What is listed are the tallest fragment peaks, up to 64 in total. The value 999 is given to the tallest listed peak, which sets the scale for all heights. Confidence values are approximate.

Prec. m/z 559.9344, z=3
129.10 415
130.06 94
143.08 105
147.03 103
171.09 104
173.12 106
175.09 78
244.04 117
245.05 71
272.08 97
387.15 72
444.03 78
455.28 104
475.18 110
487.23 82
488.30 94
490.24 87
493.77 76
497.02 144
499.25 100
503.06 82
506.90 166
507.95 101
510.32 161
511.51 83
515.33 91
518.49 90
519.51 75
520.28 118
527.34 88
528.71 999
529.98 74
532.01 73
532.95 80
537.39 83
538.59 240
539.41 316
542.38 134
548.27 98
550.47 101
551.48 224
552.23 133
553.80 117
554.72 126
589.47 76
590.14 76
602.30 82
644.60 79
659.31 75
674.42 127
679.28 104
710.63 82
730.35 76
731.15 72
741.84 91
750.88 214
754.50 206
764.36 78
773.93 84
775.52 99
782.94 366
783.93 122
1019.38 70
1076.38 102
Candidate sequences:
  LGSD(+57.02)QTPGKM(+15.99)DVSNR | 0.25
  LGSDQTPGKM(+15.99)D(+57.02)VSNR | 0.25
  LGSDQTPGK(+57.02)M(+15.99)DVSNR | 0.20
  other | 0.30
Precursor neutral mass: 1676.781 Da
What each peak is for the leading candidate: [(143.08, "a2"), (171.09, "b2"), (175.09, "y1"), (475.18, "y4"), (510.32, "y9++"), (590.14, "y5"), (602.30, "b11++"), (659.31, "b6"), (754.50, "y13++"), (782.94, "y14++"), (1019.38, "y9")]

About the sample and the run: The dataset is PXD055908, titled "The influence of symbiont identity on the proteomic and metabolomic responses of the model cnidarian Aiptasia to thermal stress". Species sampled: Exaiptasia diaphana. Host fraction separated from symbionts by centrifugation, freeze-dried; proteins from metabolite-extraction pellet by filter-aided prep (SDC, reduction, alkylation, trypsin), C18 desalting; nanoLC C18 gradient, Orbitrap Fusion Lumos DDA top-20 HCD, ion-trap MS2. The sample: material: host tissue fraction (symbionts removed). The digestion used trypsin. Mass spectrometer Orbitrap Fusion Lumos, fragmentation HCD. Fragment masses are of low resolution, good to about 0.5 m/z.